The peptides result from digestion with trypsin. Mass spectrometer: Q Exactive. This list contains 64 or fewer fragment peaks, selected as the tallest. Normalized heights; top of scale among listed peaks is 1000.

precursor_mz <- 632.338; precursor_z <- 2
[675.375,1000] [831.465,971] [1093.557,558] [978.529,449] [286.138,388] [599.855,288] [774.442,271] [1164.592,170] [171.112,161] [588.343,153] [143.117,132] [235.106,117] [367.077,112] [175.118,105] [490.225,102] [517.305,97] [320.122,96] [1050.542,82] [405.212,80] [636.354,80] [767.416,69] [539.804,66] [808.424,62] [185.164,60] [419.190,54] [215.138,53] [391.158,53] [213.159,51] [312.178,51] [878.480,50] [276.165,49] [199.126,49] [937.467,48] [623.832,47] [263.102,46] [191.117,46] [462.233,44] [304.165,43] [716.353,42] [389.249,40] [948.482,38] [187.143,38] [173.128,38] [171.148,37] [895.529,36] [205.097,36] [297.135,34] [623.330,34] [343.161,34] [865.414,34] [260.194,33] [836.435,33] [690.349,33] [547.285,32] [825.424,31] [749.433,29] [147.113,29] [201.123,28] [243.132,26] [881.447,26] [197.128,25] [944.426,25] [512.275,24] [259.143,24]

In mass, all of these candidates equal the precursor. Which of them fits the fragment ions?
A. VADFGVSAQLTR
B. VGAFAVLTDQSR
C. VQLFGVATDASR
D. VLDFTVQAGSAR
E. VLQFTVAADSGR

Option A.

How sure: 0.99
Fragment assignments: 175.12 [y1]; 276.17 [y2]; 389.25 [y3]; 517.31 [y4]; 588.34 [y5]; 675.38 [y6]; 774.44 [y7]; 831.47 [y8]; 978.53 [y9]; 1093.56 [y10]; 547.29 [y10++]; 1164.59 [y11]; 171.11 [b2]; 286.14 [b3]; 490.23 [b5]; 259.14 [y2-NH3]; 143.12 [a2]; 462.23 [a5]; 623.33 [prec-H2O++]; 187.14 [internal LT-CO]; 197.13 [internal LT-H2O]; 205.10 [internal FG]; 215.14 [internal LT]; 235.11 [internal DF-CO]; 263.10 [internal DF]; 304.17 [internal FGV]; 320.12 [internal DFG]; 391.16 [internal ADFG]; 419.19 [internal DFGV]; 623.83 [prec-H2O++ M+1]